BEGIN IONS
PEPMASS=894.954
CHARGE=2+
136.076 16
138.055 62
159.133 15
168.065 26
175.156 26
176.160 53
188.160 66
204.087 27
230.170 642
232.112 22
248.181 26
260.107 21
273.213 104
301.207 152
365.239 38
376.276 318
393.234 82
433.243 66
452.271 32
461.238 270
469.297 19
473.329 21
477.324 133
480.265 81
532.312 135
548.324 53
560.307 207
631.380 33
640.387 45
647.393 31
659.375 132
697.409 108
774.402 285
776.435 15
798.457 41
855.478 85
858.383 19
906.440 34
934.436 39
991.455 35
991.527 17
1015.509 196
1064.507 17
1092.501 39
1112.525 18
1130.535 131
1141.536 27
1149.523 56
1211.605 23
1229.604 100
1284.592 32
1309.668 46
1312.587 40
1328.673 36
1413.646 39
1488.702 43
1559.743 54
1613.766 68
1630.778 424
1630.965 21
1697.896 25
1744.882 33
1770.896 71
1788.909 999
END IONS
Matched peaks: y1 +K[TMT6plex] 376.276, y2 +T 477.324, y3 +Y 640.387, y4 +G 697.409, y5 +T 798.457, y6 +G 855.478, y7 +C[Carbamidomethyl] 1015.509, y8 +D 1130.535, y9 +V 1229.604, y10 +V 1328.673, y11 +C[Carbamidomethyl] 1488.702, b1 +[TMT6plex]-A 301.207, b2 +C[Carbamidomethyl] 461.238, b3 +V 560.307, b4 +V 659.375, b5 +D 774.402, b6 +C[Carbamidomethyl] 934.436, b7 +G 991.455, b8 +T 1092.501, b9 +G 1149.523, b10 +Y 1312.587, b11 +T 1413.646, y8-H2O 1112.525, a1 273.213, a2 433.243, a3 532.312, a4 631.380, a6 906.440, a8 1064.507, a10 1284.592, p 1788.909, internal C[Carbamidomethyl]V-CO 232.112, internal C[Carbamidomethyl]V 260.107, Imm-Y 136.076, whole tag 230.170
Plausible peptides: {"[TMT6plex]-AC[Carbamidomethyl]VVDC[Carbamidomethyl]GTGYTK[TMT6plex]": "near certain, 99%"}
Modified residues: a TMT 6/10/11-plex tag on the N-terminus, carbamidomethylation on C2, carbamidomethylation on C6 and a TMT 6/10/11-plex tag on K12; Calculated mass: 1787.8952 Da; Share of listed intensity explained: 76%; Backbone bonds with an ion: 11 of 11; Precursor neutral mass: 1787.893 Da

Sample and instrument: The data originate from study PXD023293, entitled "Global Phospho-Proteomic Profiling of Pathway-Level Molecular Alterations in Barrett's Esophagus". The sample derives from Homo sapiens. The sample: material: esophageal biopsy; multiplexed: Barrett's esophagus, paired adjacent normal and non-Barrett's control biopsies. Digested with trypsin. Instrument of acquisition: Q Exactive HF-X. These are deconvoluted peaks, so an ion of higher charge, the precursor included, can appear at its 1+ m/z.